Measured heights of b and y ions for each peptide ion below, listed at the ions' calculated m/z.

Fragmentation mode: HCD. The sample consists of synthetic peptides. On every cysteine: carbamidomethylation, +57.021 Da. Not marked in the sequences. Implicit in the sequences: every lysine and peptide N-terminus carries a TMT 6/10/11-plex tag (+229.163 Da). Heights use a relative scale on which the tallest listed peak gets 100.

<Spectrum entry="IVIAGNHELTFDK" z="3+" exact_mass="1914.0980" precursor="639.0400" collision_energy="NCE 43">
<mz>343.254 376.276 442.323 467.787 491.303 532.309 555.407 588.851 626.444 638.371 639.374 683.465 739.419 797.508 852.503 934.567 981.545</mz>
<relInt>46.0 80.0 71.0 26.0 30.0 18.0 59.0 1.0 37.0 32.0 7.0 51.0 38.0 100.0 26.0 1.0 7.0</relInt>
<ion>"b1" "y1" "b2" "b7(2+)" "y2" "b8(2+)" "b3" "b9(2+)" "b4" "y3" "b10(2+)" "b5" "y4" "b6" "y5" "b7" "y6"</ion>
</Spectrum>

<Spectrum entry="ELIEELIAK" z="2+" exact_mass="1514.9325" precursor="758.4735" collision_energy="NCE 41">
<mz>359.213 376.276 447.313 472.297 560.397 585.381 673.481 714.424 802.524 843.466 931.566 956.550 1044.650 1069.634 1140.671 1157.734</mz>
<relInt>100.0 46.0 59.0 87.0 30.0 41.0 20.0 46.0 14.0 85.0 19.0 51.0 10.0 18.0 7.0 7.0</relInt>
<ion>"b1" "y1" "y2" "b2" "y3" "b3" "y4" "b4" "y5" "b5" "y6" "b6" "y7" "b7" "b8" "y8"</ion>
</Spectrum>

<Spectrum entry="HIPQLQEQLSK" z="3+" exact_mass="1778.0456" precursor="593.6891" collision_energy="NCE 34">
<mz>289.187 353.216 367.229 376.276 409.758 463.308 473.787 480.313 538.309 576.392 602.338 650.377 704.450 705.424 706.919 818.509 833.493 946.567 961.552 1074.636 1075.610</mz>
<relInt>4.0 25.0 14.0 12.0 8.0 38.0 8.0 100.0 7.0 21.0 4.0 1.0 10.0 13.0 2.0 8.0 10.0 2.0 2.0 1.0 2.0</relInt>
<ion>"b3(2+)" "b4(2+)" "b1" "y1" "b5(2+)" "y2" "b6(2+)" "b2" "b7(2+)" "y3" "b8(2+)" "y9(2+)" "y4" "b4" "y10(2+)" "b5" "y5" "b6" "y6" "y7" "b7"</ion>
</Spectrum>

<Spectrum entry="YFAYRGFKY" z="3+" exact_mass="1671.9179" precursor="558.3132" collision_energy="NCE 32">
<mz>182.081 393.234 450.269 465.755 494.266 531.800 539.339 540.302 567.319 611.339 640.853 686.407 743.429 774.402 1134.593</mz>
<relInt>11.0 22.0 4.0 37.0 6.0 4.0 47.0 38.0 11.0 100.0 45.0 22.0 100.0 39.0 4.0</relInt>
<ion>"y1" "b1" "y5(2+)" "b5(2+)" "b6(2+)" "y6(2+)" "y2" "b2" "y7(2+)" "b3" "y8(2+)" "y3" "y4" "b4" "b7"</ion>
</Spectrum>

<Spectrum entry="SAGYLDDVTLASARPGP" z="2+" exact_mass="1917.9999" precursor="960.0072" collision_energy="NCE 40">
<mz>116.071 173.092 270.145 317.202 388.239 426.246 445.261 497.283 584.315 608.324 655.352 656.349 721.408 768.436 825.438 836.435 869.484 951.462 968.552 1050.531 1083.579 1151.578 1198.606 1264.662 1311.690 1335.699 1474.754 1531.775 1602.812</mz>
<relInt>23.0 41.0 85.0 83.0 39.0 16.0 63.0 9.0 15.0 72.0 15.0 4.0 24.0 13.0 11.0 51.0 22.0 100.0 76.0 20.0 43.0 21.0 15.0 6.0 17.0 6.0 4.0 9.0 6.0</relInt>
<ion>"y1" "y2" "y3" "b1" "b2" "y4" "b3" "y5" "y6" "b4" "y7" "y13(2+)" "b5" "y8" "b14(2+)" "b6" "y9" "b7" "y10" "b8" "y11" "b9" "y12" "b10" "y13" "b11" "y14" "y15" "y16"</ion>
</Spectrum>

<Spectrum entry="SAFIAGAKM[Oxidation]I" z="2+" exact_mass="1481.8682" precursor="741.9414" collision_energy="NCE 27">
<mz>317.202 388.239 535.308 602.876 636.395 648.392 676.394 707.432 719.429 764.454 776.450 835.491 847.488 948.575 1095.643 1166.681 1204.745</mz>
<relInt>41.0 58.0 69.0 100.0 16.0 97.0 74.0 11.0 84.0 64.0 14.0 74.0 16.0 32.0 22.0 15.0 6.0</relInt>
<ion>"b1" "b2" "b3" "b8(2+)" "y3" "b4" "b9(2+)" "y4" "b5" "y5" "b6" "y6" "b7" "y7" "y8" "y9" "b8"</ion>
</Spectrum>

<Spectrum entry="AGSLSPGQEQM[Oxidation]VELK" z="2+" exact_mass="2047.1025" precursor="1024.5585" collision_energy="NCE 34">
<mz>301.207 358.229 376.276 445.261 489.360 558.345 618.402 645.377 702.374 717.471 799.451 864.506 927.510 992.565 1056.552 1184.611 1403.740</mz>
<relInt>8.0 5.0 21.0 17.0 18.0 20.0 14.0 39.0 3.0 8.0 2.0 1.0 5.0 100.0 5.0 4.0 2.0</relInt>
<ion>"b1" "b2" "y1" "b3" "y2" "b4" "y3" "b5" "y10(2+)" "y4" "b7" "y5" "b8" "y6" "b9" "b10" "y10"</ion>
</Spectrum>